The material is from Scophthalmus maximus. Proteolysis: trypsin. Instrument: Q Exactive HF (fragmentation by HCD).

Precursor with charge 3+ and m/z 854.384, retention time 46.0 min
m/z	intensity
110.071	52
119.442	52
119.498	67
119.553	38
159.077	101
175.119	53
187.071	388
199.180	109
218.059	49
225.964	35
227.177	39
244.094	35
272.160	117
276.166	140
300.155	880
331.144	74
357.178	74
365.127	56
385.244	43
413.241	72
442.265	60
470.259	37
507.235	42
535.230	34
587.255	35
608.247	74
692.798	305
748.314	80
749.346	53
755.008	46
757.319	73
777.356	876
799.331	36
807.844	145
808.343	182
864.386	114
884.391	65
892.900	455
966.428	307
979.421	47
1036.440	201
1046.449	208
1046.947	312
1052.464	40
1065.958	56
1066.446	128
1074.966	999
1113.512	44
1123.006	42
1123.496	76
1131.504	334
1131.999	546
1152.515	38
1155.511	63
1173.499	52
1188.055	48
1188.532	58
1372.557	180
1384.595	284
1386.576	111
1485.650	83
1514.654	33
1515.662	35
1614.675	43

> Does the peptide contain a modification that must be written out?
Yes. To report: carbamidomethylation on C6.

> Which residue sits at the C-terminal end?
That is arginine (R).

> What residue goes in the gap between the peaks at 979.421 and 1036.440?
Peak-to-peak difference 57.019; matches glycine (G), residue mass 57.021.

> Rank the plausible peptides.
1. GEILGC[Carbamidomethyl]FGLTEPNHGSDPSGMETR	secure, 99%

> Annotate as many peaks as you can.
m/z 110.071: immonium H
m/z 159.077: a2+
m/z 175.119: y1+
m/z 187.071: b2+
m/z 199.180: int. IL-CO
m/z 218.059: int. GC[Carbamidomethyl]
m/z 227.177: int. IL
m/z 272.160: a3+
m/z 276.166: y2+
m/z 300.155: b3+
m/z 331.144: int. LGC[Carbamidomethyl]
m/z 365.127: int. GC[Carbamidomethyl]F
m/z 385.244: a4+
m/z 413.241: b4+
m/z 442.265: a5+
m/z 470.259: b5+
m/z 587.255: y11++
m/z 692.798: y13++
m/z 748.314: y14-H2O++
m/z 757.319: y14++
m/z 777.356: b7+
m/z 799.331: y15-NH3++
m/z 807.844: y15++
m/z 808.343: y15++ isotope
m/z 864.386: y16++
m/z 884.391: b17-NH3++
m/z 892.900: b17++
m/z 966.428: y18++
m/z 979.421: y9+
m/z 1036.440: y10+
m/z 1046.449: y19++
m/z 1046.947: y19++ isotope
m/z 1065.958: y20-H2O++
m/z 1066.446: y20-NH3++
m/z 1074.966: y20++
m/z 1123.006: y21-NH3++
m/z 1131.504: y21++
m/z 1131.999: y21++ isotope
m/z 1173.499: y11+
m/z 1188.055: y22++
m/z 1384.595: y13+
m/z 1614.675: y15+

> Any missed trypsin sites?
Missed cleavages: none.

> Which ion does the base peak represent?
m/z 1074.966 is identified as y20++, representing the last 20 residues (GCFGLTEPNHGSDPSGMETR), charge 2+.

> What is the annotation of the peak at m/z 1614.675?
That's y15+ at m/z 1614.675, in other words the last 15 residues (TEPNHGSDPSGMETR), charge 1+.

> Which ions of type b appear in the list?
b2, b3, b4, b5, b7 and b17.